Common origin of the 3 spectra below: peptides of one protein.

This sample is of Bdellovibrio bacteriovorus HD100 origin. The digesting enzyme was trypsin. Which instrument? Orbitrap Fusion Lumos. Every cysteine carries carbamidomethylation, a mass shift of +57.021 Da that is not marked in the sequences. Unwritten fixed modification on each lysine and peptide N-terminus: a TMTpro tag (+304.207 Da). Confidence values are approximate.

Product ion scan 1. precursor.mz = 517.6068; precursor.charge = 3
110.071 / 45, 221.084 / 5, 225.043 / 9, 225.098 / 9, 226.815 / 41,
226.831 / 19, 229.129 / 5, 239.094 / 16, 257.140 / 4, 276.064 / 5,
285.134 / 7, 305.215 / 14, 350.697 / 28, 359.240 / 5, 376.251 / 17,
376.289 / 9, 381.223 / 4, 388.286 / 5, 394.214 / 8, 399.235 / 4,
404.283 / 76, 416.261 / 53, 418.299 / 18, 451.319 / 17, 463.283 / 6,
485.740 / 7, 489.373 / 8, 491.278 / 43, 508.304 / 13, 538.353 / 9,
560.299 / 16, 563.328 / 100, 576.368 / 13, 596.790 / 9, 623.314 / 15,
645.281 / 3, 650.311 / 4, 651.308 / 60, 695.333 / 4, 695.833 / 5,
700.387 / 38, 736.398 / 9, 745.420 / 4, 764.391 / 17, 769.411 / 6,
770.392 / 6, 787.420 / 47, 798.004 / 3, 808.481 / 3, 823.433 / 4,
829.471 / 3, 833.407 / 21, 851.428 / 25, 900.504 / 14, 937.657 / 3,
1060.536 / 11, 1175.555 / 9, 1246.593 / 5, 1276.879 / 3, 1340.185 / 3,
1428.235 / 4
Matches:
1. ADCLSHFGLAR - firm
Peak assignments:
110.071 / 45 Imm-H, 221.084 / 5 n/a, 225.043 / 9 n/a, 225.098 / 9 SH internal, 226.815 / 41 n/a,
226.831 / 19 n/a, 229.129 / 5 y2-NH3, 239.094 / 16 n/a, 257.140 / 4 HF-CO internal, 276.064 / 5 DC internal,
285.134 / 7 HF internal, 305.215 / 14 cleaved tag, 350.697 / 28 y6 2+, 359.240 / 5 y3, 376.251 / 17 b1,
376.289 / 9 n/a, 381.223 / 4 n/a, 388.286 / 5 n/a, 394.214 / 8 y7 2+, 399.235 / 4 y4-NH3,
404.283 / 76 n/a, 416.261 / 53 y4, 418.299 / 18 n/a, 451.319 / 17 n/a, 463.283 / 6 a2,
485.740 / 7 b6-H2O 2+, 489.373 / 8 n/a, 491.278 / 43 b2, 508.304 / 13 n/a, 538.353 / 9 n/a,
560.299 / 16 n/a, 563.328 / 100 y5, 576.368 / 13 n/a, 596.790 / 9 b8 2+, 623.314 / 15 a3,
645.281 / 3 n/a, 650.311 / 4 n/a, 651.308 / 60 b3, 695.333 / 4 n/a, 695.833 / 5 n/a,
700.387 / 38 y6, 736.398 / 9 a4, 745.420 / 4 n/a, 764.391 / 17 b4, 769.411 / 6 y7-H2O,
770.392 / 6 y7-NH3, 787.420 / 47 y7, 798.004 / 3 n/a, 808.481 / 3 n/a, 823.433 / 4 a5,
829.471 / 3 n/a, 833.407 / 21 b5-H2O, 851.428 / 25 b5, 900.504 / 14 y8, 937.657 / 3 n/a,
1060.536 / 11 y9, 1175.555 / 9 y10, 1246.593 / 5 n/a, 1276.879 / 3 n/a, 1340.185 / 3 n/a,
1428.235 / 4 n/a

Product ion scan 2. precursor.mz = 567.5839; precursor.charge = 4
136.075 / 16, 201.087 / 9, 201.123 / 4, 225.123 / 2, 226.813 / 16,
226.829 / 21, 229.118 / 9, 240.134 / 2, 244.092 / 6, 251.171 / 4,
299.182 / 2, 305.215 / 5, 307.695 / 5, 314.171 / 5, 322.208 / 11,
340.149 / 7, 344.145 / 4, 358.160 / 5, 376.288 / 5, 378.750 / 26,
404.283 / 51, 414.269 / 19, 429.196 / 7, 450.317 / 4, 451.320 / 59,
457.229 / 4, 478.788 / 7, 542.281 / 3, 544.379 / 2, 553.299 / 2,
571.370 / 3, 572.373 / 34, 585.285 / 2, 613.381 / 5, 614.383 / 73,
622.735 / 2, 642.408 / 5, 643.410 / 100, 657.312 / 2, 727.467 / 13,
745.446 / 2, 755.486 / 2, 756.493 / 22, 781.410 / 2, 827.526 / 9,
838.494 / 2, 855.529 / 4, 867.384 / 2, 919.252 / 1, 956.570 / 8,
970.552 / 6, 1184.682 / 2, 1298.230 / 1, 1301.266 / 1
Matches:
1. VPAALAELDLDQLYK - firm
Peak assignments:
136.075 / 16 Imm-Y, 201.087 / 9 AE internal, 201.123 / 4 LD-CO internal, 225.123 / 2 n/a, 226.813 / 16 n/a,
226.829 / 21 n/a, 229.118 / 9 LD internal, 240.134 / 2 PAA internal, 244.092 / 6 DQ internal, 251.171 / 4 n/a,
299.182 / 2 y2-NH3 2+, 305.215 / 5 cleaved tag, 307.695 / 5 y2 2+, 314.171 / 5 LAE internal, 322.208 / 11 n/a,
340.149 / 7 ELD-H2O internal, 344.145 / 4 DLD internal, 358.160 / 5 ELD internal, 376.288 / 5 a1, 378.750 / 26 n/a,
404.283 / 51 b1, 414.269 / 19 n/a, 429.196 / 7 AELD internal, 450.317 / 4 n/a, 451.320 / 59 y1,
457.229 / 4 LDLD internal, 478.788 / 7 n/a, 542.281 / 3 n/a, 544.379 / 2 a3, 553.299 / 2 PAALAE internal,
571.370 / 3 n/a, 572.373 / 34 b3, 585.285 / 2 n/a, 613.381 / 5 n/a, 614.383 / 73 y2,
622.735 / 2 n/a, 642.408 / 5 n/a, 643.410 / 100 b4, 657.312 / 2 n/a, 727.467 / 13 y3,
745.446 / 2 n/a, 755.486 / 2 n/a, 756.493 / 22 b5, 781.410 / 2 n/a, 827.526 / 9 b6,
838.494 / 2 y4-NH3, 855.529 / 4 y4, 867.384 / 2 n/a, 919.252 / 1 n/a, 956.570 / 8 b7,
970.552 / 6 y5, 1184.682 / 2 b9, 1298.230 / 1 n/a, 1301.266 / 1 n/a

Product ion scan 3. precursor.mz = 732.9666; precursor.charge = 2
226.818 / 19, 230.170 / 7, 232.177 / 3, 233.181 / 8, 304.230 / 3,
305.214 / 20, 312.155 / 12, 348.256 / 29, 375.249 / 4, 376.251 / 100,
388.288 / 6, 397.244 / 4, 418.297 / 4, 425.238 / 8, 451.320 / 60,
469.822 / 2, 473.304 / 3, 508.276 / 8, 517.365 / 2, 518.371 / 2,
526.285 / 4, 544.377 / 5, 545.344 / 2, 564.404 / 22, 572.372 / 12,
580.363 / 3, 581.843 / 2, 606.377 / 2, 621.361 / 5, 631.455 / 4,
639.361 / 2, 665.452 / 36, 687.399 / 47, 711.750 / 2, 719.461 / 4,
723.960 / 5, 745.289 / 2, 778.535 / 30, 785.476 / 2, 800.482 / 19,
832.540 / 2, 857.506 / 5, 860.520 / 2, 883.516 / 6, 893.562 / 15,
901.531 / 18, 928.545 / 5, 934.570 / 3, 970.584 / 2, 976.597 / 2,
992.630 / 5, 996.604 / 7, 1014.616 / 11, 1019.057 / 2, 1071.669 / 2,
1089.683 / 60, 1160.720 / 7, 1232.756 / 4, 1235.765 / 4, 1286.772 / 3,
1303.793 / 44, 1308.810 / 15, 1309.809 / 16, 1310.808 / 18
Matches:
1. APVDITIK - firm
Peak assignments:
226.818 / 19 n/a, 230.170 / 7 n/a, 232.177 / 3 n/a, 233.181 / 8 n/a, 304.230 / 3 n/a,
305.214 / 20 cleaved tag, 312.155 / 12 PVD internal, 348.256 / 29 a1, 375.249 / 4 n/a, 376.251 / 100 b1,
388.288 / 6 n/a, 397.244 / 4 n/a, 418.297 / 4 n/a, 425.238 / 8 PVDI internal, 451.320 / 60 y1,
469.822 / 2 n/a, 473.304 / 3 b2, 508.276 / 8 n/a, 517.365 / 2 n/a, 518.371 / 2 n/a,
526.285 / 4 PVDIT internal, 544.377 / 5 a3, 545.344 / 2 y7 2+, 564.404 / 22 y2, 572.372 / 12 b3,
580.363 / 3 n/a, 581.843 / 2 n/a, 606.377 / 2 n/a, 621.361 / 5 n/a, 631.455 / 4 n/a,
639.361 / 2 n/a, 665.452 / 36 y3, 687.399 / 47 b4, 711.750 / 2 n/a, 719.461 / 4 n/a,
723.960 / 5 precursor-H2O 2+, 745.289 / 2 n/a, 778.535 / 30 y4, 785.476 / 2 n/a, 800.482 / 19 b5,
832.540 / 2 n/a, 857.506 / 5 n/a, 860.520 / 2 n/a, 883.516 / 6 b6-H2O, 893.562 / 15 y5,
901.531 / 18 b6, 928.545 / 5 n/a, 934.570 / 3 n/a, 970.584 / 2 n/a, 976.597 / 2 n/a,
992.630 / 5 y6, 996.604 / 7 b7-H2O, 1014.616 / 11 b7, 1019.057 / 2 n/a, 1071.669 / 2 y7-H2O,
1089.683 / 60 y7, 1160.720 / 7 n/a, 1232.756 / 4 n/a, 1235.765 / 4 n/a, 1286.772 / 3 n/a,
1303.793 / 44 n/a, 1308.810 / 15 n/a, 1309.809 / 16 n/a, 1310.808 / 18 n/a

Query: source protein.
Phenylalanine--tRNA ligase beta subunit (pheT, Q6MMJ1).

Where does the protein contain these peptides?
ADCLSHFGLAR (170-180), APVDITIK (408-415), VPAALAELDLDQLYK (694-708).

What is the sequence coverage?
34 of the 813 residues, or 4%.